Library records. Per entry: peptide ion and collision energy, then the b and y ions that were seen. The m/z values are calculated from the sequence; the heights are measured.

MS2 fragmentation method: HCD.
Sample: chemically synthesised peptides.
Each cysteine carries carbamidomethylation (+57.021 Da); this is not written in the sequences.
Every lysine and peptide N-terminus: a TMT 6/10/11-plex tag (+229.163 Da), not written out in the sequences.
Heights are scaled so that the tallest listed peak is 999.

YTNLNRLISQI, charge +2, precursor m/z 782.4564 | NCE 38
(608.324,999) b3+; (496.280,959) b6++; (721.408,719) b4+; (716.909,639) b10++; (494.281,480) b2+; (552.822,480) b7++;
(609.364,480) b8++; (1070.632,440) y9+; (652.880,400) b9++; (835.451,360) b5+; (347.193,280) y3+; (843.505,240) y7+;
(260.160,200) y2+; (956.589,200) y8+; (729.462,160) y6+; (1217.720,120) b8+; (132.102,80) y1+; (991.552,80) b6+;
(1104.636,80) b7+

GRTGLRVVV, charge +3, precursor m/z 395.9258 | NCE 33
(118.086,999) y1+; (222.150,714) b2++; (357.727,500) b5++; (642.430,428) y6+; (217.155,357) y2+; (743.477,285) y7+;
(435.777,214) b6++; (472.324,214) y4+; (544.340,214) b3+; (287.192,143) b1+; (301.185,143) b4++; (272.674,71) b3++;
(485.311,71) b7++

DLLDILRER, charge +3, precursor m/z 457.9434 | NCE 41
(343.719,999) y5++; (458.281,989) b2+; (686.392,929) b4+; (345.197,839) b1+; (175.119,579) y1+; (514.317,250) y8++;
(571.365,240) b3+; (304.162,200) y2+; (287.177,80) y4++; (457.775,70) y7++; (401.233,60) y6++; (573.347,60) y4+;
(799.476,60) b5+; (801.458,50) y6+; (460.263,40) y3+; (599.356,40) b8++; (230.635,30) y3++; (534.834,30) b7++;
(914.542,30) y7+; (912.560,20) b6+

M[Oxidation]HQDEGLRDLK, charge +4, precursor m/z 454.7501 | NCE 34
(587.835,999) y8++; (530.322,739) y7++; (465.800,699) y6++; (376.276,340) y1+; (651.864,330) y9++; (514.265,300) b2+;
(257.636,170) b2++; (377.206,160) b1+; (321.665,150) b3++; (379.179,150) b4++; (489.360,140) y2+; (380.748,100) y4++;
(437.290,90) y5++; (480.598,80) y10+++; (604.387,80) y3+; (434.912,60) y9+++; (472.211,50) b6++; (443.214,30) b9+++;
(443.700,30) b5++; (720.394,10) y10++

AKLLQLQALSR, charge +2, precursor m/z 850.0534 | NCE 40
(627.421,999) b7++; (506.850,919) b5++; (175.119,649) y1+; (662.939,549) b8++; (563.392,470) b6++; (658.465,420) b2+;
(1012.692,320) b5+; (771.549,270) b3+; (301.207,250) b1+; (928.557,200) y8+; (884.633,180) b4+; (1041.641,170) y9+;
(1253.835,160) b7+; (815.473,140) y7+; (1125.776,140) b6+; (446.272,130) y4+; (687.415,110) y6+; (1398.899,110) y10+;
(262.151,100) y2+; (574.331,100) y5+; (699.953,90) y10++; (719.482,90) b9++; (375.235,60) y3+

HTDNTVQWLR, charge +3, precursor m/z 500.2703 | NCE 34
(602.341,999) y4+; (349.177,380) b4++; (474.282,350) y3+; (292.156,310) b3++; (701.409,280) y5+; (367.229,220) b1+;
(399.701,210) b5++; (175.119,200) y1+; (583.304,190) b3+; (697.347,190) b4+; (798.394,130) b5+; (288.203,100) y2+;
(802.457,80) y6+; (916.500,70) y7+; (468.277,60) b2+; (184.118,40) b1++; (234.642,40) b2++; (897.463,30) b6+;
(513.264,20) b7++; (301.674,10) y4++; (351.208,10) y5++; (1025.521,10) b7+

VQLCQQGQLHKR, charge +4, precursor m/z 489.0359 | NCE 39
(457.297,999) b2+; (484.304,559) y6++; (548.333,519) y7++; (570.381,400) b3+; (612.362,340) y8++; (329.239,280) b1+;
(175.119,140) y1+; (692.378,120) y9++; (391.764,60) y4++; (730.412,60) b4+; (266.692,40) y2++; (335.222,40) y3++;
(455.793,40) y5++; (532.377,30) y2+; (858.471,20) b5+; (748.919,10) y10++; (967.600,10) y6+

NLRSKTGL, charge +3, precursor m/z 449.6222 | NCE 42
(344.213,999) b1+; (457.297,569) b2+; (132.102,230) y1+; (734.461,230) y5+; (700.430,220) b4+; (189.123,210) y2+;
(307.203,180) b3++; (502.327,130) y7++; (445.785,90) y6++; (647.429,90) y4+; (350.719,60) b4++; (290.171,40) y3+;
(324.218,30) y4++; (613.398,30) b3+